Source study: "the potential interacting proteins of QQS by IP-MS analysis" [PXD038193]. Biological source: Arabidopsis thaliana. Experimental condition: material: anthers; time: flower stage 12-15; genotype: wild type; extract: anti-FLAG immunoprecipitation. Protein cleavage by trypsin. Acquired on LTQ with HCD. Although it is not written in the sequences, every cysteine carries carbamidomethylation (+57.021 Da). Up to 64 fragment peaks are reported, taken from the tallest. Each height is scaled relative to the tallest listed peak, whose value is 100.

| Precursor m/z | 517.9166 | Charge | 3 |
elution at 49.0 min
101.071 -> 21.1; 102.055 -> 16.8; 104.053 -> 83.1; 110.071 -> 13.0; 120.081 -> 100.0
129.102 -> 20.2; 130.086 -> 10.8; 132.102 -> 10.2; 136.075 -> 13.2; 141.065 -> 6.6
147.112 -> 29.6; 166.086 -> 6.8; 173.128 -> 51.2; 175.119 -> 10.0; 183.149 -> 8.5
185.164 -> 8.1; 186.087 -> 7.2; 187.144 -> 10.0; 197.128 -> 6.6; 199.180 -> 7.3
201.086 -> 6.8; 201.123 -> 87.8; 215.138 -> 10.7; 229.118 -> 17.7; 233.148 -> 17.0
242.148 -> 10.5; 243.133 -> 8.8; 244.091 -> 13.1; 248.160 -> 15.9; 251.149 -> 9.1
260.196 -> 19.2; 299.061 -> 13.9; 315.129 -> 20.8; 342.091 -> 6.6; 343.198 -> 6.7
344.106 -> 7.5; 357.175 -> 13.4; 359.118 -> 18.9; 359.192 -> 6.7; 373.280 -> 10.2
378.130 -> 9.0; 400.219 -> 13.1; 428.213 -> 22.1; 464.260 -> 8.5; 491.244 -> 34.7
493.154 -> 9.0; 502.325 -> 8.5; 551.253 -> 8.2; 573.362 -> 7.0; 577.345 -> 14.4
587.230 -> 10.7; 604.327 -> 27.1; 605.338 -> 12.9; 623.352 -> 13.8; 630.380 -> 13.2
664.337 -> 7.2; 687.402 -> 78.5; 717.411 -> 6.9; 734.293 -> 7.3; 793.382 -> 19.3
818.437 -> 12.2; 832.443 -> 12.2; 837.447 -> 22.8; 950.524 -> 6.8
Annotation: 147.112: y1 +K | 260.196: y2 +I | 373.280: y3 +I | 187.144: y3 2+ | 502.325: y4 +E | 573.362: y5 +A | 630.380: y6 +G | 687.402: y7 +G | 818.437: y8 +M | 229.118: b2 +DL | 357.175: b3 +Q | 587.230: b5 +DD | 734.293: b6 +F | 129.102: y1-H2O | 130.086: y1-NH3 | 201.123: a2 | 186.087: GGA internal | 201.086: AE internal | 215.138: EI-CO internal | 242.148: LQ internal | 243.133: EI internal | 244.091: QD internal | 315.129: GGAE internal | 359.118: QDD internal | 378.130: DDF internal | 101.071: immonium Q | 102.055: immonium E | 104.053: immonium M | 120.081: immonium F
Best match: DLQDDFMGGAEIIK
Probability: 0.99
Modifications: none | Elemental formula: C67H106N16O24S | Error: -0.4 ppm | Intensity explained: 60% | Bonds covered: 11 of 13 | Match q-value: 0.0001 | Protein match: Elongation factor 2 (LOS1, Q9ASR1) | Protein positions: 544-557 | Residues the ladder does not order: D1-L2